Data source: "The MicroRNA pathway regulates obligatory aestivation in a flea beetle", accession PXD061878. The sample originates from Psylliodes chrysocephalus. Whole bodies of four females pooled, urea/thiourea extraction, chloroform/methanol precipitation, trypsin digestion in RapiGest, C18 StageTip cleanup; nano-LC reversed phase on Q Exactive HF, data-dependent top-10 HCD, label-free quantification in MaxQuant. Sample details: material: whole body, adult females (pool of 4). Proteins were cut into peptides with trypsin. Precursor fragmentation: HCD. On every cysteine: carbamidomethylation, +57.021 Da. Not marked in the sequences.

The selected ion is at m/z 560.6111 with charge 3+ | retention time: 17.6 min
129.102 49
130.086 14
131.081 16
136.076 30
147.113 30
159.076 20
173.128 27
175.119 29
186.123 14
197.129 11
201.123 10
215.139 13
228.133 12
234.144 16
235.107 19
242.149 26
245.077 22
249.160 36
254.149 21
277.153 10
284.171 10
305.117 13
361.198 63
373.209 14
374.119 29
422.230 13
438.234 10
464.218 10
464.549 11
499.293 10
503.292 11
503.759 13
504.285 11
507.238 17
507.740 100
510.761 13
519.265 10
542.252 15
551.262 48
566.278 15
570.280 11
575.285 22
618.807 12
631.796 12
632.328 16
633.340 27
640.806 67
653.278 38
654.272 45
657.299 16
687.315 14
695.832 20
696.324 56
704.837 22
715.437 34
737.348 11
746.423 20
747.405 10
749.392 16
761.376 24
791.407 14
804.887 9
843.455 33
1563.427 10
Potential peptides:
1) ASLQMETQHEGALHK [99%]
Mods: none | Formula: C70H114N22O24S | Calculated monoisotopic mass: 1678.8097 Da | Precursor error: +1.1 ppm | Cleavages seen: 9 of 14 | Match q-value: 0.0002 | Source protein: Titin (PSYICH_LOCUS13344, A0A9P0D1M7) | Location: 1766-1780 | Order not shown by the fragments: T7-Q8, H9-L13
Fragment annotation: y1 (147.11), y2 (284.17), y7 (791.41), y9++ (510.76), y10++ (575.29), y11++ (640.81), y12++ (704.84), y13++ (761.38), y14++ (804.89), b2 (159.08), y1-H2O (129.10), y1-NH3 (130.09), y10-H2O++ (566.28), y11-H2O++ (631.80), y12-H2O++ (695.83), y12-NH3++ (696.32), b3-H2O (254.15), a2 (131.08), int(GAL) (242.15)